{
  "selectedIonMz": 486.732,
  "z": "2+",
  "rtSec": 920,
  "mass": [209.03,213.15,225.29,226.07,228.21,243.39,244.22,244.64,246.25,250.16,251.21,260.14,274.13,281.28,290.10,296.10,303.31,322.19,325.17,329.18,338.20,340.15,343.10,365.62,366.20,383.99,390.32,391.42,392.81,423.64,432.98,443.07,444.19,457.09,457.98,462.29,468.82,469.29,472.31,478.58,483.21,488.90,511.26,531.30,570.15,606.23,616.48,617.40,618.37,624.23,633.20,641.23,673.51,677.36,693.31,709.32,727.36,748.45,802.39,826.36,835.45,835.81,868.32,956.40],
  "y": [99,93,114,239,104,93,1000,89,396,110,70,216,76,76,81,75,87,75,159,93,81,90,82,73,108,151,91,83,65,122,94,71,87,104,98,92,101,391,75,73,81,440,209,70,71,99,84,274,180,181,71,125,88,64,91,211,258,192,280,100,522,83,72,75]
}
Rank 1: HSDGNLCVK
Conf.: 99%
Monoisotopic mass: 971.4495 Da | Cleavages seen: 6 of 8 | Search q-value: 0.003 | Protein: Signal recognition particle 9 kDa protein (SRP9, P49458) | Organism: Homo sapiens | Measured neutral mass: 971.449 Da | Residues the ladder does not order: G4-N5, L6-C7
Peaks accounted for: 246.25 y2 +VK, 462.29 y4 +LC, 748.45 y7 +DGN, 835.45 y8 +S, 225.29 b2 +HS, 340.15 b3 +D, 511.26 b5 +GN, 727.36 b7 +LC, 826.36 b8 +V, 228.21 y2-H2O, 322.19 b3-H2O, 606.23 b6-H2O, 709.32 b7-H2O, 483.21 a5

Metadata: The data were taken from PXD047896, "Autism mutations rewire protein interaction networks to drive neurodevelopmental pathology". Species: Homo sapiens. The sample: method: Orbitrap Fusion Lumos, label-free. The protein sample was treated with trypsin for digestion. For these spectra the fragmentation method was HCD. The fragment scans are low resolution (about ±0.5 m/z).